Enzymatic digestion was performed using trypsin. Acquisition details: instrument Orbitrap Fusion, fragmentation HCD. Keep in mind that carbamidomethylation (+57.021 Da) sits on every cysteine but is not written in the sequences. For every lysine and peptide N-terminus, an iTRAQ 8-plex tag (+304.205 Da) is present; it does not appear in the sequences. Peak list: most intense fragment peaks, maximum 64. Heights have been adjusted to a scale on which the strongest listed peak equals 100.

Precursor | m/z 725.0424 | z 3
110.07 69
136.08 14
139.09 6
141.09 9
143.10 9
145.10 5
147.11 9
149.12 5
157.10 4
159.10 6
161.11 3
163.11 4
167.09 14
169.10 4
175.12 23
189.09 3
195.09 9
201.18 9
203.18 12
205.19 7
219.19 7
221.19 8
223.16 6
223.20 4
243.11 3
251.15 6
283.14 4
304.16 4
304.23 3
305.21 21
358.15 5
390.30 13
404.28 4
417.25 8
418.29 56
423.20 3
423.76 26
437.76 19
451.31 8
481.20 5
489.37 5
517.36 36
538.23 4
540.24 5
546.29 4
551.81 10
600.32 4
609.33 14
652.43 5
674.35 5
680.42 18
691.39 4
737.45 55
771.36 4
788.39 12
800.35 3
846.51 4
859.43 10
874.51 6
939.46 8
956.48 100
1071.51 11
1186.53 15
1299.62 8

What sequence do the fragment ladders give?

Precursor at m/z 725.0424 and 3+, hence neutral mass 2172.105 Da.

y ladder as read from the C-terminus, with water plus a proton (19.018) as the base:
y1 175.12: +156.10 = R
y2 304.16: +129.04 = E
y3 417.25: +113.09 = L/I
y4 546.29: +129.04 = E
y5 674.35: +128.06 = Q
y6 788.39: +114.04 = N
y7 859.43: +71.04 = A
y8 956.48: +97.05 = P
y9 1071.51: +115.03 = D
y10 1186.53: +115.02 = D
y11 1299.62: +113.09 = L/I
From the last y ion to the whole peptide (MH+): 873.49 = a gap of unknown composition

b series, read from the N-terminus, starting from a proton (1.007):
b1 418.29: +417.28 = L/I with the terminal +304.21
b2 517.36: +99.07 = V
b3 680.42: +163.06 = Y
b4 737.45: +57.03 = G
b5 874.51: +137.06 = H

Calculated mass 2172.112 Da; matched peptide IVYGHLDDPANQEIER. Note that the steps do not separate L from I.

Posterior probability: 99%
Fragment matches:
m/z 110.07: imm H
m/z 136.08: imm Y
m/z 167.09: internal GH-CO
m/z 169.10: internal PA
m/z 175.12: y1
m/z 195.09: internal GH
m/z 223.16: internal HL-CO
m/z 243.11: internal NQ
m/z 251.15: internal HL
m/z 283.14: internal PAN
m/z 304.16: y2
m/z 358.15: internal YGH
m/z 390.30: a1
m/z 417.25: y3
m/z 418.29: b1
m/z 423.20: internal GHLD
m/z 437.76: b5^2
m/z 481.20: internal HLDD
m/z 489.37: a2
m/z 517.36: b2
m/z 540.24: internal PANQE
m/z 546.29: y4
m/z 551.81: b7^2
m/z 600.32: b8-H2O^2
m/z 609.33: b8^2
m/z 652.43: a3
m/z 674.35: y5
m/z 680.42: b3
m/z 737.45: b4
m/z 771.36: y6-NH3
m/z 788.39: y6
m/z 846.51: a5
m/z 859.43: y7
m/z 874.51: b5
m/z 939.46: y8-NH3
m/z 956.48: y8
m/z 1071.51: y9
m/z 1186.53: y10
m/z 1299.62: y11